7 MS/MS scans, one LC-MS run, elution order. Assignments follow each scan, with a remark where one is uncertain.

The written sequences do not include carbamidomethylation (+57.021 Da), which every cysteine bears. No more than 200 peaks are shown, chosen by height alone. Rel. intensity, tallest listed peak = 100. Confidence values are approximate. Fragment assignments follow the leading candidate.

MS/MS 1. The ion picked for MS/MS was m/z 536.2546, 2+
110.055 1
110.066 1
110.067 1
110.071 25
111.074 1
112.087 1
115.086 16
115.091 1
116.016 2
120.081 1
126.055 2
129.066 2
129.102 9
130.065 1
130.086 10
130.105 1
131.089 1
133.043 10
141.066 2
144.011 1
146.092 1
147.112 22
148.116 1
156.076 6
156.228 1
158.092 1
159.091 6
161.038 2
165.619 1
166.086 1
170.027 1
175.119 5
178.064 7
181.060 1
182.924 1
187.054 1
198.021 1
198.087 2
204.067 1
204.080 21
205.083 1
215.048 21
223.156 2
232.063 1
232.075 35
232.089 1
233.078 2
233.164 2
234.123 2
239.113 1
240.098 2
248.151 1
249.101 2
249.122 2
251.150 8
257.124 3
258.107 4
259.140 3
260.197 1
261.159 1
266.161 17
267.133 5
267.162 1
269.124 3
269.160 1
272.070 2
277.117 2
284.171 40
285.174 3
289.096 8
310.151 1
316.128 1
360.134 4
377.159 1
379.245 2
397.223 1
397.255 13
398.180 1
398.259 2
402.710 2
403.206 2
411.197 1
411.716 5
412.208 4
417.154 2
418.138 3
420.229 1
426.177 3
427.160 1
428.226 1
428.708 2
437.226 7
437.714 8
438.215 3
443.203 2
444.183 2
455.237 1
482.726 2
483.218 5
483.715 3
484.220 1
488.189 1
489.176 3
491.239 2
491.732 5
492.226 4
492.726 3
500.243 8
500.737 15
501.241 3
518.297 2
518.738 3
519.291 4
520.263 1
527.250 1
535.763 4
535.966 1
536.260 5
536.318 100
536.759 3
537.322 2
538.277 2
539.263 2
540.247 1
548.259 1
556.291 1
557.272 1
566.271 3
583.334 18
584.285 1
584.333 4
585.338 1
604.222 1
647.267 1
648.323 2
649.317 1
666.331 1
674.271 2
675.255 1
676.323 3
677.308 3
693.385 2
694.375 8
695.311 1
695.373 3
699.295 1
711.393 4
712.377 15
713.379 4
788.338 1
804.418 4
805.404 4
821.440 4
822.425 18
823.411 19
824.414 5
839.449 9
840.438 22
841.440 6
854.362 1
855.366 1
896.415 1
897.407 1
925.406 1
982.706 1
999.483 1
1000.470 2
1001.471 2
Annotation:
147.112  y1 +K
284.171  y2 +H
397.255  y3 +L
583.334  y4 +W
712.377  y5 +Q[+0.9840]
840.438  y6 +Q
1000.470  y7 +C
500.737  y7++
232.075  b2 +AC
360.134  b3 +Q
489.176  b4 +Q[+0.9840]
675.255  b5 +W
788.338  b6 +L
925.406  b7 +H
129.102  y1-H2O
130.086  y1-NH3
266.161  y2-H2O
379.245  y3-H2O
823.411  y6-NH3
412.208  y6-NH3++
492.226  y7-NH3++
204.080  a2
897.407  a7
527.250  p-H2O++
223.156  LH-CO internal
251.150  LH internal
258.107  QQ[+0.9840] internal
289.096  CQ internal
316.128  Q[+0.9840]W internal
418.138  CQQ[+0.9840] internal
437.226  WLH internal
557.272  QQ[+0.9840]WL internal
566.271  Q[+0.9840]WLH internal
604.222  CQQ[+0.9840]W internal
110.071  imm. H
133.043  imm. C(cam)
159.091  imm. W
111.074  imm. H iso1
130.105  y1-H2O iso1
131.089  y1-NH3 iso1
148.116  y1 iso1
205.083  a2 iso1
233.078  b2 iso1
267.162  y2-H2O iso1
285.174  y2 iso1
398.259  y3 iso1
492.726  y7-NH3++ iso1
501.241  y7++ iso1
584.333  y4 iso1
585.338  y4 iso2
713.379  y5 iso1
824.414  y6-NH3 iso1
841.440  y6 iso1
1001.471  y7 iso1
First choice: ACQQ[+0.9840]WLHK
Confidence in the match: probable
Modifications: deamidation on Q4
Precursor error: -2.0 ppm
Measured neutral mass: 1070.495 Da
Order taken from the database: none

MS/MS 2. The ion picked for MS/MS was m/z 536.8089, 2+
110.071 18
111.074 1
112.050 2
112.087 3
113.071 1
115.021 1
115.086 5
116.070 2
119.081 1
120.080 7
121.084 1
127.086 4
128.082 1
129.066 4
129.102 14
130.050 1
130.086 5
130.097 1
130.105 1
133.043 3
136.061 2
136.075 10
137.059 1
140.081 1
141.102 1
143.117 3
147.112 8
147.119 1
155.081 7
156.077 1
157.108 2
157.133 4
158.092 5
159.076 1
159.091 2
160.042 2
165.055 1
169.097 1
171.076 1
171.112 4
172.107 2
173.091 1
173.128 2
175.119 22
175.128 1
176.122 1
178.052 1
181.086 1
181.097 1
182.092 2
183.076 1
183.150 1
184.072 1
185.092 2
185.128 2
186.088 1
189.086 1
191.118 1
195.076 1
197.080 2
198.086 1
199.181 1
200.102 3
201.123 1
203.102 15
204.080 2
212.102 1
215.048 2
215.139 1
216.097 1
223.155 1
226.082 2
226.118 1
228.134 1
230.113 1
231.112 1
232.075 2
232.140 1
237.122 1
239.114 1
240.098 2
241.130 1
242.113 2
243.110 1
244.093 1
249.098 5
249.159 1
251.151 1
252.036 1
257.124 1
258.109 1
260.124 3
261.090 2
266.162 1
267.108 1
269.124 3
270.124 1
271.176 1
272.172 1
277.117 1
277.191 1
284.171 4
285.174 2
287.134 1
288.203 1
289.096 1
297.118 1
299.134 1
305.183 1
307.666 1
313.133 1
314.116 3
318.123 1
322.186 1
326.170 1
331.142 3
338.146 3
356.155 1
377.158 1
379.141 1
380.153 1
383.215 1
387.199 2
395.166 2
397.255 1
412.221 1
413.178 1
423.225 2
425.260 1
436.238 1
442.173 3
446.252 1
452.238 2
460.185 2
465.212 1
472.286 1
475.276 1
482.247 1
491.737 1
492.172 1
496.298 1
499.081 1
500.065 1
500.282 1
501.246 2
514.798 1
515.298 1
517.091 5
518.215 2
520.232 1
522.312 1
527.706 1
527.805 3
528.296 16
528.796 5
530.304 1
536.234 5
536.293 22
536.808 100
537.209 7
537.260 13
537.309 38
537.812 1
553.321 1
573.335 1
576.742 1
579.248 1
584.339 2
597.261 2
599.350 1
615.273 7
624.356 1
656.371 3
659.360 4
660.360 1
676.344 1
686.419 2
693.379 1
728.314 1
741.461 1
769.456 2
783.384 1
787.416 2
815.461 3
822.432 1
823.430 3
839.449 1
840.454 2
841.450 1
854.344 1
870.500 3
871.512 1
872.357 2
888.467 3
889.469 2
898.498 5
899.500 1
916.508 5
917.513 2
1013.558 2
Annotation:
175.119  y1 +R
573.335  y5
686.419  y6 +I
815.461  y7 +E
916.508  y8 +T
387.199  b3 +RTE
500.282  b4 +I
599.350  b5 +V
656.371  b6 +G
769.456  b7 +L
898.498  b8 +E
157.108  y1-H2O
158.092  y1-NH3
287.134  y2-NH3
241.130  b2-NH3
472.286  a4
741.461  a7
870.500  a8
527.805  p-H2O++
528.296  p-NH3++
536.808  p++
112.087  imm. R-NH3
176.122  y1 iso1
528.796  p-NH3++ iso1
537.309  p++ iso1
537.812  p++ iso2
899.500  b8 iso1
917.513  y8 iso1
First choice: RTEIVGLER
Confidence in the match: confident
Modifications: none
Precursor error: -0.4 ppm
Measured neutral mass: 1071.603 Da
Order taken from the database: none

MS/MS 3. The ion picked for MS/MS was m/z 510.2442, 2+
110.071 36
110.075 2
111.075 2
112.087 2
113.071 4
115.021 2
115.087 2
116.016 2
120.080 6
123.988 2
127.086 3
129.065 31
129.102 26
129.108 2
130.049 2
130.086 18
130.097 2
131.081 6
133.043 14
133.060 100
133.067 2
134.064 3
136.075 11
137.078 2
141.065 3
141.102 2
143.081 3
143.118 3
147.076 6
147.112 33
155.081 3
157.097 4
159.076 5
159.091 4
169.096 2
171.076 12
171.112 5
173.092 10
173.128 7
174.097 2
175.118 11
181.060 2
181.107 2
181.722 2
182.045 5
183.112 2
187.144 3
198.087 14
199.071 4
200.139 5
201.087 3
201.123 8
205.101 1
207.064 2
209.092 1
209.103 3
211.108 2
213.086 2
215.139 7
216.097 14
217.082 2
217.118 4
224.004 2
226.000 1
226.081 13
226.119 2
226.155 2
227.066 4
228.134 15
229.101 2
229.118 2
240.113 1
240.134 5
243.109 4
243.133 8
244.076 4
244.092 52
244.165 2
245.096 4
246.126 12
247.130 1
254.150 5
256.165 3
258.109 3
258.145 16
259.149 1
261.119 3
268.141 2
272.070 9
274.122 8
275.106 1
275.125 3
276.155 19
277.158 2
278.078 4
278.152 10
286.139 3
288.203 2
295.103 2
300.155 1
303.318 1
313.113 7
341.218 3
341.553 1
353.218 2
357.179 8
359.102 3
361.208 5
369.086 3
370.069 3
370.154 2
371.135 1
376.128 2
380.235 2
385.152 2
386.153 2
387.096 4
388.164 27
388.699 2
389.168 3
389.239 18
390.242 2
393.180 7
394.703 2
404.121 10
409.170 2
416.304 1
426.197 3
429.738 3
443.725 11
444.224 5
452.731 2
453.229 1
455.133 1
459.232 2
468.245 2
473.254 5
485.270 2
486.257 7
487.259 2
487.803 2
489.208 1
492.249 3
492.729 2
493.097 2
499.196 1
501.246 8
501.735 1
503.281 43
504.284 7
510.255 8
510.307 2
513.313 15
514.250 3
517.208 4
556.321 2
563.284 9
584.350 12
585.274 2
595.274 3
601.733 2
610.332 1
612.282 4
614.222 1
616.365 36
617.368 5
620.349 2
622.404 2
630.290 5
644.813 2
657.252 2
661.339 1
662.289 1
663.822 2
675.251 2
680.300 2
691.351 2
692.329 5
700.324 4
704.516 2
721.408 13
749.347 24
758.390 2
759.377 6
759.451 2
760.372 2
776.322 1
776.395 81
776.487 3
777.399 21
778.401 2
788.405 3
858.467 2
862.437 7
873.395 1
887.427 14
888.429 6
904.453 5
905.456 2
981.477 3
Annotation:
147.112  y1 +K
276.155  y2 +E
389.239  y3 +L
503.281  y4 +N
616.365  y5 +I
776.395  y6 +C
388.699  y6++
904.453  y7 +Q
452.731  y7++
244.092  b2 +N[+0.9840]Q
404.121  b3 +C
517.208  b4 +I
129.102  y1-H2O
130.086  y1-NH3
258.145  y2-H2O
485.270  y4-H2O
486.257  y4-NH3
758.390  y6-H2O
887.427  y7-NH3
443.725  y7-H2O++
226.081  b2-H2O
227.066  b2-NH3
387.096  b3-NH3
499.196  b4-H2O
614.222  b5-NH3
216.097  a2
376.128  a3
489.208  a4
501.735  p-NH3++
341.218  INL internal
357.179  NLE internal
388.164  CIN internal
501.246  CINL internal
133.043  imm. C(cam)
245.096  b2 iso1
259.149  y2-H2O iso1
277.158  y2 iso1
389.168  CIN internal iso1
390.242  y3 iso1
444.224  y7-H2O++ iso1
453.229  y7++ iso1
487.259  y4-NH3 iso1
504.284  y4 iso1
617.368  y5 iso1
777.399  y6 iso1
778.401  y6 iso2
888.429  y7-NH3 iso1
905.456  y7 iso1
First choice: N[+0.9840]QCINLEK
Confidence in the match: confident
Modifications: deamidation on N1
Precursor error: -1.5 ppm
Measured neutral mass: 1018.474 Da
Order taken from the database: none

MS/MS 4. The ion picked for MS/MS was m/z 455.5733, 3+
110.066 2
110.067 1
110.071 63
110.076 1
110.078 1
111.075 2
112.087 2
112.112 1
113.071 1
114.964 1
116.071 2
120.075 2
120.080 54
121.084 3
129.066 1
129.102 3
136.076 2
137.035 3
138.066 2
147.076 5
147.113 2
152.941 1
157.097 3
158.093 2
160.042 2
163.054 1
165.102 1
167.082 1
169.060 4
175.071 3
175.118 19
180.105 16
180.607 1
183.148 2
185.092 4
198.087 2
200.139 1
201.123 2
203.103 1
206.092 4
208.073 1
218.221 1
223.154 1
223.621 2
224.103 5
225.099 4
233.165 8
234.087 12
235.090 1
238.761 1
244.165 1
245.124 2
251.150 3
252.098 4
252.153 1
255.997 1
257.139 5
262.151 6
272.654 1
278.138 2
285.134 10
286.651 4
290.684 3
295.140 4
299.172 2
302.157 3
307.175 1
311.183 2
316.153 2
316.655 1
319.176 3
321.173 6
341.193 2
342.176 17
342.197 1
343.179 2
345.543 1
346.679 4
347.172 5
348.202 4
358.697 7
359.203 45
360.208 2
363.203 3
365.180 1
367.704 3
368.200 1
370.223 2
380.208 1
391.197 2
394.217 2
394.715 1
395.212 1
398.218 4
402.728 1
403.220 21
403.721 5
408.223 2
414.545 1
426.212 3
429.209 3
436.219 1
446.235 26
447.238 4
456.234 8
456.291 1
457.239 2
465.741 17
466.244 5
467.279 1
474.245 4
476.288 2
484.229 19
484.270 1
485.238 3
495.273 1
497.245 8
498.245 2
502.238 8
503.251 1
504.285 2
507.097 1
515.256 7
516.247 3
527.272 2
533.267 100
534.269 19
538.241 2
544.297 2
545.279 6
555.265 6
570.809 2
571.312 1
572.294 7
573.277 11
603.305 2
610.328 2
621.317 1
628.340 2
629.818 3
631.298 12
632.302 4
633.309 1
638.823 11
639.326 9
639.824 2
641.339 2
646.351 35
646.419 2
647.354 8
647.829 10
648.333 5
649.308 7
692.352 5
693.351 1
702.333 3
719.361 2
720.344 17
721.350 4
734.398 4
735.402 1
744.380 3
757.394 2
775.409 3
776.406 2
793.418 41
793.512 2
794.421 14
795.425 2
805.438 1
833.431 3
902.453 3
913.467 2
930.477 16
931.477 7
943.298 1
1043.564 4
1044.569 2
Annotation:
175.118  y1 +R
262.151  y2 +S
359.203  y3 +P
180.105  y3++
223.621  y4++ +S
646.351  y6 +SL
446.235  b5
533.267  b6 +S
158.093  y1-NH3
245.124  y2-NH3
341.193  y3-H2O
342.176  y3-NH3
429.209  y4-NH3
628.340  y6-H2O
515.256  b6-H2O
129.066  GA internal
147.076  SS-CO internal
157.097  SP-CO internal
167.082  SP-H2O internal
175.071  SS internal
185.092  SP internal
201.123  LS internal
299.172  GGAL internal
112.087  imm. R-NH3
120.080  imm. F
121.084  imm. F iso1
180.607  y3++ iso1
343.179  y3-NH3 iso1
360.208  y3 iso1
447.238  b5 iso1
534.269  b6 iso1
647.354  y6 iso1
First choice: FGGALSPSSLSPSR via the M+2 peak
Confidence in the match: probable
Modifications: none
Measured neutral mass: 1363.698 Da (M+2 peak)
Order taken from the database: F1-L5, P7-S8, S9-L10

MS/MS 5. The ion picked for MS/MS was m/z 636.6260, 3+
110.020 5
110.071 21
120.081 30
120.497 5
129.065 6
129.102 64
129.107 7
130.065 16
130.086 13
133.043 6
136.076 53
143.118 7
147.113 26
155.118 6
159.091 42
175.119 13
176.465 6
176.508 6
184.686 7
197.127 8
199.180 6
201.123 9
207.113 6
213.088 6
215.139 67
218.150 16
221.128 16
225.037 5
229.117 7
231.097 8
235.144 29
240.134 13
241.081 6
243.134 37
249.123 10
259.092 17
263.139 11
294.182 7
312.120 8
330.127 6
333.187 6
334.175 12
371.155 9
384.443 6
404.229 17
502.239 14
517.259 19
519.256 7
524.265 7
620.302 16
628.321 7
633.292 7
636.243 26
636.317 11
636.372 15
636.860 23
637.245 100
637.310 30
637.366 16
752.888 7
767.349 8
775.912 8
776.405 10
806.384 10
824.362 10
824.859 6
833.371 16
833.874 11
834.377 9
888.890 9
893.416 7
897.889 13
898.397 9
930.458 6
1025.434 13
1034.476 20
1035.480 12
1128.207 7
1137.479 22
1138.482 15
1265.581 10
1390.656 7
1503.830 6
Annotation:
147.113  y1 +K
218.150  y2 +A
404.229  y3 +W
519.256  y4 +D
620.302  y5 +T
806.384  y6 +W
893.416  y7 +S
1137.479  y9 +DE
1265.581  y10 +K
633.292  y10++
833.371  y14++
897.889  y15++ +E
243.134  b2 +IE
129.102  y1-H2O
130.086  y1-NH3
201.123  y2-NH3
824.362  y14-H2O++
888.890  y15-H2O++
215.139  a2
312.120  EEA-H2O internal
330.127  EEA internal
159.091  imm. W
824.859  y14-H2O++ iso1
833.874  y14++ iso1
834.377  y14++ iso2
898.397  y15++ iso1
1138.482  y9 iso1
First choice: IEEEAAKDESWTDWAK
Confidence in the match: confident
Modifications: none
Precursor error: -1.2 ppm
Measured neutral mass: 1906.856 Da
Order taken from the database: E3-A6, D8-E9

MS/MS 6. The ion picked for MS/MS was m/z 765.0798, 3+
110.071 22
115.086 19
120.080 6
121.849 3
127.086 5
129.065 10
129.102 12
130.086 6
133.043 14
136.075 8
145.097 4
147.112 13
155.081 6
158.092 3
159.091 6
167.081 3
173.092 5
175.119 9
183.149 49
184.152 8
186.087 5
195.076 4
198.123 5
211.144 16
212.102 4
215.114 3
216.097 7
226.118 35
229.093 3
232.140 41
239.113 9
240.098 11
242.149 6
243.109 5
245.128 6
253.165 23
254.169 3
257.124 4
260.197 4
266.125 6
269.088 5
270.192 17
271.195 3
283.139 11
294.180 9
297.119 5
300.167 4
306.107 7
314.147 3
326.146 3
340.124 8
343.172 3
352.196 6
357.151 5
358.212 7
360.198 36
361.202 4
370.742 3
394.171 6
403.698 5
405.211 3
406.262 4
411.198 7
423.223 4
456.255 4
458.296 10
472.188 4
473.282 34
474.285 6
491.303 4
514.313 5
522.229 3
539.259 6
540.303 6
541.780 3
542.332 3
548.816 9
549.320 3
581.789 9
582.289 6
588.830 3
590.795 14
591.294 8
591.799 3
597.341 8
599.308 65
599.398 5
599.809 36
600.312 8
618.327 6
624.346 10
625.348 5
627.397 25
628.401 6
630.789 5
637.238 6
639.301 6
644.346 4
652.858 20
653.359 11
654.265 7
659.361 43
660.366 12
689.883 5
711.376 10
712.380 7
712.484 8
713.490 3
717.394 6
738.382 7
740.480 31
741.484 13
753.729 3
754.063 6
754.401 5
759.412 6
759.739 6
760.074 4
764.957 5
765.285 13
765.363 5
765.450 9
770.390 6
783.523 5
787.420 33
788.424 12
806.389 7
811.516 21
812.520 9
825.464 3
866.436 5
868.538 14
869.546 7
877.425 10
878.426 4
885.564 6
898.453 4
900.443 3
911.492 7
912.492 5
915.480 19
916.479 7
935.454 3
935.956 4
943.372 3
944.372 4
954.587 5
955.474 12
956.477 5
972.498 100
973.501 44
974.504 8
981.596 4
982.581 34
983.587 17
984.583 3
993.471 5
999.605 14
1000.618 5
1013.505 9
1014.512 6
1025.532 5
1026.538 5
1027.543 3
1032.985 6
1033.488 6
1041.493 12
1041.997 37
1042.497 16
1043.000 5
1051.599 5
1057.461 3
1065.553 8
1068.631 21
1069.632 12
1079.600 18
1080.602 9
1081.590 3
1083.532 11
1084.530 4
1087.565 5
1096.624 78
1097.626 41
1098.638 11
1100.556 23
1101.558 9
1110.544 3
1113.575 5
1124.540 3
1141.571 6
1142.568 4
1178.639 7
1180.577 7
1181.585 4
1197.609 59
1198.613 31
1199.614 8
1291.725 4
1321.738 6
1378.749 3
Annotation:
175.119  y1 +R
232.140  y2 +G
360.198  y3 +Q
473.282  y4 +L
659.361  y5 +W
787.420  y6 +Q
915.480  y7 +Q
972.498  y8 +G
1100.556  y9 +Q
1197.609  y10 +P
599.308  y10++
270.192  b2 +LR
514.313  b4 +PF
627.397  b5 +L
740.480  b6 +L
370.742  b6++
811.516  b7 +A
406.262  b7++
868.538  b8 +G
982.581  b9 +N
1096.624  b10 +N
548.816  b10++
597.341  b11++ +P
1321.738  b12 +Q
1378.749  b13 +G
689.883  b13++
158.092  y1-NH3
215.114  y2-NH3
343.172  y3-NH3
456.255  y4-NH3
770.390  y6-NH3
898.453  y7-NH3
955.474  y8-NH3
1083.532  y9-NH3
1180.577  y10-NH3
590.795  y10-NH3++
253.165  b2-NH3
127.086  b2-NH3++
1079.600  b10-NH3
540.303  b10-NH3++
588.830  b11-NH3++
652.858  b12-NH3++
599.398  a5
712.484  a6
783.523  a7
954.587  a9
1068.631  a10
129.065  AG internal
186.087  QG internal
198.123  PQ-CO internal
212.102  NP internal
226.118  PQ internal
229.093  NN internal
242.149  LQ internal
243.109  AGN internal
245.128  PF internal
257.124  QQ internal
283.139  PQG internal
314.147  QGQ internal
326.146  NNP internal
357.151  AGNN internal
358.212  PFL internal
411.198  PQGQ internal
539.259  PQGQQ internal
542.332  PFLLA internal
120.080  imm. F
159.091  imm. W
254.169  b2-NH3 iso1
271.195  b2 iso1
361.202  y3 iso1
474.285  y4 iso1
549.320  b10++ iso1
591.294  y10-NH3++ iso1
591.799  y10-NH3++ iso2
599.809  y10++ iso1
600.312  y10++ iso2
628.401  b5 iso1
653.359  b12-NH3++ iso1
660.366  y5 iso1
713.490  a6 iso1
741.484  b6 iso1
788.424  y6 iso1
812.520  b7 iso1
869.546  b8 iso1
916.479  y7 iso1
956.477  y8-NH3 iso1
973.501  y8 iso1
974.504  y8 iso2
983.587  b9 iso1
984.583  b9 iso2
1069.632  a10 iso1
1080.602  b10-NH3 iso1
1084.530  y9-NH3 iso1
1097.626  b10 iso1
1098.638  b10 iso2
1101.558  y9 iso1
1181.585  y10-NH3 iso1
1198.613  y10 iso1
1199.614  y10 iso2
First choice: LRPFLLAGNNPQGQQWLQGR
Confidence in the match: possible
Not ruled out: LRPFLIAGNNPQGQQWLQGR - possible
The sequence fits with Ile and with Leu.
Measured neutral mass: 2292.218 Da

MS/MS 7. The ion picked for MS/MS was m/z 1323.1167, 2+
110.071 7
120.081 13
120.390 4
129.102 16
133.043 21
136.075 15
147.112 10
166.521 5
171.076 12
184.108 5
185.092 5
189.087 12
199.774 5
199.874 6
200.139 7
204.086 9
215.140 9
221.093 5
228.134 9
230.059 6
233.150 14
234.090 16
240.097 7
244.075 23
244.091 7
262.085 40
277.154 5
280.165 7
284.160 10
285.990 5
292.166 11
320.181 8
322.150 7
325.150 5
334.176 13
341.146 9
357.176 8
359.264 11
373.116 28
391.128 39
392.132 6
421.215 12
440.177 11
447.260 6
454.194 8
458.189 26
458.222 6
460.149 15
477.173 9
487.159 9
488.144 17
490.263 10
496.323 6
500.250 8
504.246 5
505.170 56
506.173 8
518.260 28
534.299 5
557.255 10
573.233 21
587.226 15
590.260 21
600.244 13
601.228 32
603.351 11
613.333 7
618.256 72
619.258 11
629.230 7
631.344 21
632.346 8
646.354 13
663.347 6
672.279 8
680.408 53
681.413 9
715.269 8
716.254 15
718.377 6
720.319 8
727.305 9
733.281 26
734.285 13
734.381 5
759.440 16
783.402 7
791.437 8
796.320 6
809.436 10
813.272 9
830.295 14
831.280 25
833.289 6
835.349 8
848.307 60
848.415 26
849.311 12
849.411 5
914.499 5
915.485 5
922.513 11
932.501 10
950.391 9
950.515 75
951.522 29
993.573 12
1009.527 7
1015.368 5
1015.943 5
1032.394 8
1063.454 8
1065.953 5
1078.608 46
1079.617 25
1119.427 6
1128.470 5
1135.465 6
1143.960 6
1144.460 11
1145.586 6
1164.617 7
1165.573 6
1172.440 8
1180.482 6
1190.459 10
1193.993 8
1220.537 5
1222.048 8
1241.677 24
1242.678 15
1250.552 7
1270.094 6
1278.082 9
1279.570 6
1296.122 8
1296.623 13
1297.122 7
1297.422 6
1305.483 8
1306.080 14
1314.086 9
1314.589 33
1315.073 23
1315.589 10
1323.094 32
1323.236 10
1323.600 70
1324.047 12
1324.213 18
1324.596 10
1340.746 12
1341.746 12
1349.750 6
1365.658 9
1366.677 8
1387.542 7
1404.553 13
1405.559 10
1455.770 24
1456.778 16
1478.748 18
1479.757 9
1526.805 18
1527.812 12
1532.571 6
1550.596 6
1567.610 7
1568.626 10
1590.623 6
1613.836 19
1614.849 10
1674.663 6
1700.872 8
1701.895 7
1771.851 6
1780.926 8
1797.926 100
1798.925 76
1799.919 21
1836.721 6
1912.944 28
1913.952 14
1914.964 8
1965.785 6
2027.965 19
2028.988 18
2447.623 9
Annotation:
233.150  y2 +TL
320.181  y3 +S
950.515  y9
1078.608  y10 +K
1241.677  y11 +Y
1340.746  y12 +V
1455.770  y13 +D
1526.805  y14 +A
1613.836  y15 +S
1700.872  y16 +S
1797.926  y17 +P
1912.944  y18 +D
2027.965  y19 +D
262.085  b2 +CT
391.128  b3 +E
505.170  b4 +N
618.256  b5 +L
733.281  b6 +D
848.307  b7 +D
1032.394  b9 +PS
1119.427  b10 +S
1190.459  b11 +A
1305.483  b12 +D
1404.553  b13 +V
1567.610  b14 +Y
215.140  y2-H2O
932.501  y9-H2O
244.075  b2-H2O
373.116  b3-H2O
487.159  b4-H2O
488.144  b4-NH3
600.244  b5-H2O
601.228  b5-NH3
715.269  b6-H2O
716.254  b6-NH3
830.295  b7-H2O
831.280  b7-NH3
1015.368  b9-NH3
1172.440  b11-H2O
1387.542  b13-NH3
1550.596  b14-NH3
133.043  a1
234.090  a2
477.173  a4
590.260  a5
1314.589  p-NH3++
171.076  ST-H2O internal
185.092  PS internal
189.087  ST internal
200.139  NL-CO internal
221.093  GY internal
228.134  NL internal
244.091  EN internal
277.154  YI internal
292.166  YK internal
334.176  LGY internal
357.176  ENL internal
447.260  LGYI internal
458.189  NLDD internal
458.222  TENL internal
518.260  PSLGY internal
557.255  PSSADV internal
631.344  PSLGYI internal
136.075  imm. Y
392.132  b3 iso1
506.173  b4 iso1
619.258  b5 iso1
632.346  PSLGYI internal iso1
734.285  b6 iso1
849.311  b7 iso1
951.522  y9 iso1
1079.617  y10 iso1
1242.678  y11 iso1
1341.746  y12 iso1
1405.559  b13 iso1
1456.778  y13 iso1
1527.812  y14 iso1
1568.626  b14 iso1
1614.849  y15 iso1
1798.925  y17 iso1
1799.919  y17 iso2
1913.952  y18 iso1
1914.964  y18 iso2
First choice: CTENLDDPSSADVYKPSLGYISTL
Confidence in the match: confident
Modifications: only the fixed ones
Precursor error: -1.0 ppm
Measured neutral mass: 2644.219 Da
Order taken from the database: C1-T2, P16-I21, T23-L24

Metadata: The sample: organism: Brassica napus; material: rapeseed protein isolate; extract: alkaline extraction, acid precipitation, soluble at pH 7.2, ultrafiltration 3 kDa. The sample was digested using trypsin. Note that the data were acquired on Orbitrap Exploris 480 with HCD fragmentation.